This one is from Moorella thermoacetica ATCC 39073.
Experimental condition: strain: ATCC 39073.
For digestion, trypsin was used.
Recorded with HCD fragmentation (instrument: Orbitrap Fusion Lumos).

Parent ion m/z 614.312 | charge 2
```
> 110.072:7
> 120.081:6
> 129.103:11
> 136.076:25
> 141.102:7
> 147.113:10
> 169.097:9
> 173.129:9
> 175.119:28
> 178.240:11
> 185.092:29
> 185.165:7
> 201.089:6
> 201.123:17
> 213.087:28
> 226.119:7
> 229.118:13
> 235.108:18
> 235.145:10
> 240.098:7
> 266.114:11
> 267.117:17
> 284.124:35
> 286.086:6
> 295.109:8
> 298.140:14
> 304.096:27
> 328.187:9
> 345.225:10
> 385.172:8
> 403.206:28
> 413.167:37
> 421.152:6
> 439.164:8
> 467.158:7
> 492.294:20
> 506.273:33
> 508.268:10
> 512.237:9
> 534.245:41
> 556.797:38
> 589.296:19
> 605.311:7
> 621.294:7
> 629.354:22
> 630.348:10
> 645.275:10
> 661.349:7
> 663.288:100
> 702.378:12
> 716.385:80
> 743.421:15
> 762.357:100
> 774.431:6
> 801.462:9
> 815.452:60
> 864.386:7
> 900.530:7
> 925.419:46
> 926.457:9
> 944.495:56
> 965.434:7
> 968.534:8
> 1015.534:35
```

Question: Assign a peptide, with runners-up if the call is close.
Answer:
1. DPAEVSHFGLR, 0.99

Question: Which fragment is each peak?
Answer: 175.119 y1+, 345.225 y3+, 492.294 y4+, 629.354 y5+, 716.385 y6+, 815.452 y7+, 944.495 y8+, 1015.534 y9+, 508.268 y9++, 556.797 y10++, 213.087 b2+, 284.124 b3+, 413.167 b4+, 512.237 b5+, 266.114 b3-H2O+, 185.092 a2+, 385.172 a4+, 605.311 p-H2O++, 141.102 PA-CO internal, 169.097 PA internal, 201.089 AE internal, 201.123 EV-CO internal, 229.118 EV internal, 298.140 PAE internal, 110.072 immonium H, 120.081 immonium F

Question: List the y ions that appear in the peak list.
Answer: y1, y3, y4, y5, y6, y7, y8, y9 and y10.

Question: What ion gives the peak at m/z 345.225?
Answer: The peak at m/z 345.225 is y3+: the last 3 residues (GLR), charge 1+.

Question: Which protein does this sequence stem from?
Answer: 5-deoxyribose 1-phosphate isomerase (drdI, Q2RKL8), residues 292 to 302; number of other genes with the same peptide: 1.

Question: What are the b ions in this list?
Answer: b2, b3, b4 and b5.